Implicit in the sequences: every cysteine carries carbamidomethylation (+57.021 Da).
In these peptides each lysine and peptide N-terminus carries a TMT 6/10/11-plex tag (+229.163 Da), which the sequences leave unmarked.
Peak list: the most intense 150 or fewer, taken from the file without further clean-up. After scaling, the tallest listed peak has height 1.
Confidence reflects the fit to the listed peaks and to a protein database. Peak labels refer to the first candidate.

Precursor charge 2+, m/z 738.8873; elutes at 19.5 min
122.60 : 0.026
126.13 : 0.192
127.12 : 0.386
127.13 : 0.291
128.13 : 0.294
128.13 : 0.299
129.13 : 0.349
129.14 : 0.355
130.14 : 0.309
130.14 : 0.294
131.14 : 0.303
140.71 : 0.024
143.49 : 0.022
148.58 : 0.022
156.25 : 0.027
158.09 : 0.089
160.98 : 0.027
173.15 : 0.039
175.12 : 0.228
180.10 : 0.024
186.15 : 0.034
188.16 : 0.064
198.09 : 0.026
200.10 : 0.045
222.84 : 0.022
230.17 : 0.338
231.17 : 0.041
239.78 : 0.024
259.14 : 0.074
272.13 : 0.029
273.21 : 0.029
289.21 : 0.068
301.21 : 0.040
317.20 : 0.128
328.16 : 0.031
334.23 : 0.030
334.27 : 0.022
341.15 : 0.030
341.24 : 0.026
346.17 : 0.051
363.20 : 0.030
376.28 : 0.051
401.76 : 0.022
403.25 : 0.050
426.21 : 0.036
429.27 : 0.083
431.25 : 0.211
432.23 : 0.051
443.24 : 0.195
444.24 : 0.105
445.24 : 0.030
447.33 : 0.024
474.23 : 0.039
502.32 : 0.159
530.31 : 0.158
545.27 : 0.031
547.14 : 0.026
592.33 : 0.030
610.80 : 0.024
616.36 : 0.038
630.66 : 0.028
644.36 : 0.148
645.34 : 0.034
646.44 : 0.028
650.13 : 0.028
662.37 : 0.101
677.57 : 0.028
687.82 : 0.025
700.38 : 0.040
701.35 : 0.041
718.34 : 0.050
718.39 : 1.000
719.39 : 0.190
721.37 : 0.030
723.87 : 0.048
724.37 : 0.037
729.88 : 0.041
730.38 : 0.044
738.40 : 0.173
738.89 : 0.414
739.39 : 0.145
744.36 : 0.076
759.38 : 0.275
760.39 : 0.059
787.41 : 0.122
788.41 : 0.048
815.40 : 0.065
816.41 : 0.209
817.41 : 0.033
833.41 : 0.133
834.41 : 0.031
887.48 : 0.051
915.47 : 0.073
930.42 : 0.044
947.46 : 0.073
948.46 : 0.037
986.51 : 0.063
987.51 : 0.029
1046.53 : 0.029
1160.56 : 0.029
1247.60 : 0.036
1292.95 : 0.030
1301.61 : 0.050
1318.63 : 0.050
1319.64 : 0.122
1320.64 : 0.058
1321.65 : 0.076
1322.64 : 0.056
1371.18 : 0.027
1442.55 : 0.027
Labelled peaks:
175.12 → y1
363.20 → y3
718.39 → y7
833.41 → y8
947.46 → y9
474.23 → y9(2+)
1046.53 → y10
1160.56 → y11
317.20 → b1
431.25 → b2
530.31 → b3
644.36 → b4
759.38 → b5
816.41 → b6
915.47 → b7
986.51 → b8
158.09 → y1-NH3
259.14 → y2-NH3
346.17 → y3-NH3
545.27 → y5-NH3
700.38 → y7-H2O
701.35 → y7-NH3
815.40 → y8-H2O
930.42 → y9-NH3
289.21 → a1
403.25 → a2
502.32 → a3
616.36 → a4
788.41 → a6
887.48 → a7
729.88 → precursor-H2O(2+)
730.38 → precursor-NH3(2+)
738.89 → precursor(2+)
200.10 → int. AQ
328.16 → int. NVN
230.17 → cleaved tag
126.13 → reporter ion
127.12 → reporter ion
127.13 → reporter ion
128.13 → reporter ion
128.13 → reporter ion
129.13 → reporter ion
129.14 → reporter ion
130.14 → reporter ion
130.14 → reporter ion
131.14 → reporter ion
231.17 → cleaved tag isotope
719.39 → y7 isotope
739.39 → precursor(2+) isotope
760.39 → b5 isotope
817.41 → b6 isotope
834.41 → y8 isotope
948.46 → y9 isotope
987.51 → b8 isotope
Assignment: SNVNDGVAQSTR
Match confidence: firm, 99%
Alternative assignments: none in contention
Monoisotopic mass: 1475.7531 Da
Error: +4.7 ppm
Explained intensity: 76%
Bond coverage: 10 of 11
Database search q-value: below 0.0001
Order taken from the database: S10-T11

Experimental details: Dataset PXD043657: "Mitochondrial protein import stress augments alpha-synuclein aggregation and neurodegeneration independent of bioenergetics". The sample analysed here came from Mus musculus. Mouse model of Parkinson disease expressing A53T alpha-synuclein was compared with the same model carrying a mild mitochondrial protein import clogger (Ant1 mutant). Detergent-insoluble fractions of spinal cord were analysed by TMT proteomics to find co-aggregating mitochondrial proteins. The sample: material: spinal cord, Triton X-100 insoluble fraction; extract: 0.5% Triton X-100 insoluble fraction. Cleavage enzyme: trypsin. Instrument = Orbitrap Fusion Lumos.